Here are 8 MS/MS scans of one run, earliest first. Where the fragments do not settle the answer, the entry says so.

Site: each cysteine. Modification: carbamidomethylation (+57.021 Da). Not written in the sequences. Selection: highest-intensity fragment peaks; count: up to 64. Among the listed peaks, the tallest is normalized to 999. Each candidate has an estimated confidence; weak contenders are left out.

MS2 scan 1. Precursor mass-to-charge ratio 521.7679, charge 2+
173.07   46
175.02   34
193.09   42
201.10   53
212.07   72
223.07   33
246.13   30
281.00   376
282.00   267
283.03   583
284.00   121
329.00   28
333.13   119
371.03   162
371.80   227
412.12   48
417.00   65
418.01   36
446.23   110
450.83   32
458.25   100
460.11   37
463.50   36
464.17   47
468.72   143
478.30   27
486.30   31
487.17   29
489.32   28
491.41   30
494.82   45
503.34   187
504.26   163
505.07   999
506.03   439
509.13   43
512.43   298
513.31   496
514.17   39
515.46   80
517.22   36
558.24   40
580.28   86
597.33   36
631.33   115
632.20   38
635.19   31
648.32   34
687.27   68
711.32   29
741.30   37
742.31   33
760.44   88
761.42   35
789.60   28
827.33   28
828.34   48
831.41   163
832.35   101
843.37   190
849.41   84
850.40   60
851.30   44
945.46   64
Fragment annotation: 175.02 y1 +R, 246.13 y2 +A, 333.13 y3 +S, 446.23 y4 +I, 517.22 y5 +A, 631.33 y6 +N, 760.44 y7 +E, 831.41 y8 +A, 945.46 y9 +N, 212.07 b2 +PN, 283.03 b3 +A, 412.12 b4 +E, 597.33 b6 +NA, 371.80 y7-H2O++, 509.13 b5-NH3, 580.28 b6-NH3, 632.20 y6 M+1, 761.42 y7 M+1, 832.35 y8 M+1
Peptide candidates:
1) PNAENAISAR, 0.99
Modifications: none | Formula: C42H71N15O16 | Theoretical neutral mass: 1041.5203 Da | Intensity explained: 28% | Neutral mass: 1041.521 Da | Order not fixed by the main ion series: none

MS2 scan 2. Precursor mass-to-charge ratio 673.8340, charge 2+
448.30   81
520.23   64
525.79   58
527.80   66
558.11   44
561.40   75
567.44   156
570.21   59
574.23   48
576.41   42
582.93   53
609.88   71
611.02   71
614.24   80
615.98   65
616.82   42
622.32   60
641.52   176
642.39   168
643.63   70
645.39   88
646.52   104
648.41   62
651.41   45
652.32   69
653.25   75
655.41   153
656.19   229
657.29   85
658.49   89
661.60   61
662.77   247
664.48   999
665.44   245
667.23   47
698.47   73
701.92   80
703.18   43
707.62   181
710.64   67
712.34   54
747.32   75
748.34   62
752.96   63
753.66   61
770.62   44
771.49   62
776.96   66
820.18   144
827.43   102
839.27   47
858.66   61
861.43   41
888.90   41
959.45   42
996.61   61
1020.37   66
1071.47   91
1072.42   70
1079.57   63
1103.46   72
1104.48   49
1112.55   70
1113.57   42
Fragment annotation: none
Peptide candidates: none found
Neutral mass: 1345.653 Da

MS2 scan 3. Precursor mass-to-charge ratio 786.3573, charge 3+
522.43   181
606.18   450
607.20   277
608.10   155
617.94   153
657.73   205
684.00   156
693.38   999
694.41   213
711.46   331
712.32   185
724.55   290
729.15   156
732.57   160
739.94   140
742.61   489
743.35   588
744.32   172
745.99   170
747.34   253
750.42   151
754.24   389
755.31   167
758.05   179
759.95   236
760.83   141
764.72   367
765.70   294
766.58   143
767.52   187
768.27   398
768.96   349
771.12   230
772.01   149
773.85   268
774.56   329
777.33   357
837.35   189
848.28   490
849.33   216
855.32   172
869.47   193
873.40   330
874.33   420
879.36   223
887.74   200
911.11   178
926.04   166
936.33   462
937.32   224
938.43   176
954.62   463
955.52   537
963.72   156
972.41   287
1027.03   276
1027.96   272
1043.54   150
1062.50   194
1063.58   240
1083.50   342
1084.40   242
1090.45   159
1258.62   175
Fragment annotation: none
Peptide candidates: no peptide assigned
Neutral mass: 2356.050 Da

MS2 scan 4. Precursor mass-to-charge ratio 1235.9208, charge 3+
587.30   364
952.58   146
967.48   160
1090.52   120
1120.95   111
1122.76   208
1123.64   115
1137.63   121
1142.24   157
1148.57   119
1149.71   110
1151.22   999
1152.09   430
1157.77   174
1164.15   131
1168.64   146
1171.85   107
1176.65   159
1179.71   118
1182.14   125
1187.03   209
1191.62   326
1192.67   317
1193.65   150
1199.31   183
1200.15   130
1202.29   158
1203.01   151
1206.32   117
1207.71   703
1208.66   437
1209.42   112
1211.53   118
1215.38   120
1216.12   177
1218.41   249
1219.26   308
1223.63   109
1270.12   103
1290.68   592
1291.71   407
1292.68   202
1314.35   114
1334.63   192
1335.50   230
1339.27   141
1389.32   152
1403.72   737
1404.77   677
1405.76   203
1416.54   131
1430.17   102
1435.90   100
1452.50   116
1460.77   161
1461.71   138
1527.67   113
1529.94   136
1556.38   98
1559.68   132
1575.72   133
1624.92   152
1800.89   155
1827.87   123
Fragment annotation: 587.30 y5, 1148.57 y10, 1334.63 y12 +GE, 952.58 y17++, 1122.76 y20++ +PDQ, 1151.22 y21++ +G, 1207.71 y22++ +L, 1191.62 b11, 1290.68 b12 +V, 1403.72 b13 +L, 1460.77 b14 +G, 1800.89 b17 +PDQ, 1430.17 b27++, 1559.68 b29++ +EE, 1176.65 b22-H2O++, 1291.71 b12 M+1, 1404.77 b13 M+1, 1461.71 b14 M+1
Peptide candidates:
1) VPELLGPEDQLVLGPDQPEDEVGESSEEEPVESR via the M+2 peak, 0.60
Neutral mass: 3704.741 Da (M+2 peak)

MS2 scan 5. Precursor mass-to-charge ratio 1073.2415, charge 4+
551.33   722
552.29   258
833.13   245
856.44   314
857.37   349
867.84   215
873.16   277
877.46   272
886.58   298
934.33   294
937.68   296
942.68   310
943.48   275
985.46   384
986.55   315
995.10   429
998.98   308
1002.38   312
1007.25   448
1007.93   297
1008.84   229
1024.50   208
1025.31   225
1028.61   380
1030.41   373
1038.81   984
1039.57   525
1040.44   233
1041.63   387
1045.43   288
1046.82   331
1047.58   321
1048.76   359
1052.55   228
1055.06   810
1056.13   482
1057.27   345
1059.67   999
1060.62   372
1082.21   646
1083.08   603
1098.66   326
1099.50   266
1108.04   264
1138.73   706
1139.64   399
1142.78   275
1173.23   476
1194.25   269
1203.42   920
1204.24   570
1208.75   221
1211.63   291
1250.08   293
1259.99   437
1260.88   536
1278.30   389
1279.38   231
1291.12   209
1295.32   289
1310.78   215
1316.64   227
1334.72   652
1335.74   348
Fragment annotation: 873.16 y15++, 937.68 y16++ +E, 1082.21 y19++ +SSD, 1138.73 y20++ +L, 1203.42 y21++ +E, 1259.99 y22++ +I, 1295.32 y23++ +A, 886.58 b17++, 1007.93 b19++ +IE, 1208.75 b23++, 1194.25 y21-H2O++
Peptide candidates:
1) EGDELGEGERPEDDTAAIELSSDEAVEVEEVIEESRAER via the M+1 peak, 0.90
Modifications: none | Formula: C174H278N48O78 | Theoretical neutral mass: 4287.9263 Da | Intensity explained: 19% | Neutral mass: 4288.937 Da (M+1 peak) | Order not fixed by the main ion series: E1-A16, S21-D23, A25-R39

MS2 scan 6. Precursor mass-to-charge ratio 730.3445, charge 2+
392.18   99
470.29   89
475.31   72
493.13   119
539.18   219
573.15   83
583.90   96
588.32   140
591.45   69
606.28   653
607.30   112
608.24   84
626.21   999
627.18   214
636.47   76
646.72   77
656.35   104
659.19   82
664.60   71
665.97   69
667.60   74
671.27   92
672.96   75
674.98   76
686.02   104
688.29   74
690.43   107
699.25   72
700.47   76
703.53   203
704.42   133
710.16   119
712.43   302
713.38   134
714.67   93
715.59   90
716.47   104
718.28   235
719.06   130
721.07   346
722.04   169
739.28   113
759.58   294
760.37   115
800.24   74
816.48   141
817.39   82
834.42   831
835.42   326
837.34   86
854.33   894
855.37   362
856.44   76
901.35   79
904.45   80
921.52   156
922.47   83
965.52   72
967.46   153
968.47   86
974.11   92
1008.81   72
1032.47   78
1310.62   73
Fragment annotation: 392.18 y3 +NQM, 539.18 y4 +F, 626.21 y5 +S, 739.28 y6 +L, 854.33 y7 +D, 967.46 y8 +L, 493.13 b4, 606.28 b5 +L, 834.42 b7 +DL, 921.52 b8 +S, 1310.62 b11 +FNQ, 837.34 y7-NH3, 475.31 b4-H2O, 588.32 b5-H2O, 721.07 precursor-H2O++, 607.30 b5 M+1, 627.18 y5 M+1, 835.42 b7 M+1, 855.37 y7 M+1, 922.47 b8 M+1, 968.47 y8 M+1
Peptide candidates:
1) SLEYLDLSFNQM, 0.99
Modifications: none | Formula: C65H98N14O22S | Theoretical neutral mass: 1458.6701 Da | Intensity explained: 57% | Neutral mass: 1458.674 Da | Order not fixed by the main ion series: S1-Y4, N10-Q11

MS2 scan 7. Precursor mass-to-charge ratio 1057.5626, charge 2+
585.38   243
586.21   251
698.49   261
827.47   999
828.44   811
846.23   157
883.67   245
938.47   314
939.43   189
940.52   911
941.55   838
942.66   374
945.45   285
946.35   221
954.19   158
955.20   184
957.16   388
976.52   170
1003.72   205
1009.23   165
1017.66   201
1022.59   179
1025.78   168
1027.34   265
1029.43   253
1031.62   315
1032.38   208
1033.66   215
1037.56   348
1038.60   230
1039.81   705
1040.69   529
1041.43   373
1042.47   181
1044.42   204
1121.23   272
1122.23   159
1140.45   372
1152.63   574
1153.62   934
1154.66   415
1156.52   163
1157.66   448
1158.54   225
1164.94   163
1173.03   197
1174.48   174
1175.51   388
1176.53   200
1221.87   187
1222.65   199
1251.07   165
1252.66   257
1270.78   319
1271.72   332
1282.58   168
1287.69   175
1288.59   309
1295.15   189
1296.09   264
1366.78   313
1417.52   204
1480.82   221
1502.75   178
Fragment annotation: 585.38 y6, 698.49 y7 +L, 827.47 y8 +E, 940.52 y9 +I, 1152.63 y11 +LV, 1366.78 y13 +N[Deamidated]V, 1480.82 y14 +N, 1174.48 b11, 1287.69 b12 +I, 1022.59 y10-NH3, 846.23 b8-NH3, 945.45 b9-NH3, 1156.52 b11-H2O, 946.35 b9-NH3 M+1
Peptide candidates:
1) SDFNGLNN[Deamidated]VLVIELGGNPLK, 0.55
2) SDFNGLN[Deamidated]NVLVIELGGNPLK, 0.10
3) SDFN[Deamidated]GLNNVLVIELGGNPLK, 0.10
Neutral mass: 2113.111 Da

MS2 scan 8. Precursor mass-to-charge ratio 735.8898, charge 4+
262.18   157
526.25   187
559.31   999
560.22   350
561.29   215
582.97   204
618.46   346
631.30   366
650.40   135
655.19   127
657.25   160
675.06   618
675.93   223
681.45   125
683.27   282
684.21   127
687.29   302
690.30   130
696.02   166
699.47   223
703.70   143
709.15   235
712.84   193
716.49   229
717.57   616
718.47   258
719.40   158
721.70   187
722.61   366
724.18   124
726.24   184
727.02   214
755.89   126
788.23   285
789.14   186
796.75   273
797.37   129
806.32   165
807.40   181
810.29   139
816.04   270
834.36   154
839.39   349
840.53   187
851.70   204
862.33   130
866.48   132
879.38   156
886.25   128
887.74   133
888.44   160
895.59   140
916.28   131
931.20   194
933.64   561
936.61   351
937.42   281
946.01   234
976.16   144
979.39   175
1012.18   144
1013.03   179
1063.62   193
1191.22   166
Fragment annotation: 262.18 y2 +SR, 559.31 y5 +PAE, 687.29 y6 +Q, 916.28 y8 +TQ, 796.75 y14++, 888.44 y16++ +AL, 946.01 y17++ +D, 936.61 b9, 582.97 b11++ +ID, 618.46 b12++ +A, 675.06 b13++ +L, 788.23 b15++ +LI, 887.74 b17++ +QA, 931.20 b18++ +S, 1013.03 b19++ +Y, 1191.22 b22++ +TQQ, 797.37 y7-H2O, 722.61 b14-H2O++, 560.22 y5 M+1
Peptide candidates:
1) EHLLMALAGIDALLIQASYTQQPAESR via the M+1 peak, 0.99
Modifications: none | Formula: C129H211N35O41S | Theoretical neutral mass: 2938.5222 Da | Intensity explained: 38% | Neutral mass: 2939.530 Da (M+1 peak) | Order not fixed by the main ion series: E1-G9, Q16-A17, T20-Q21, P23-E25, S26-R27

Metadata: The biological source of the sample is Mus musculus. Experimental condition: material: aortic arch; genotype: Ldlr knockout; medium: high-fat diet; time: 15 weeks of treatment; treatment: control antisense oligonucleotide (ASO-CT). Digestion: trypsin. Instrument used: Orbitrap Fusion Lumos. Fragmentation used: CID. The fragment scans are low resolution (about ±0.5 m/z).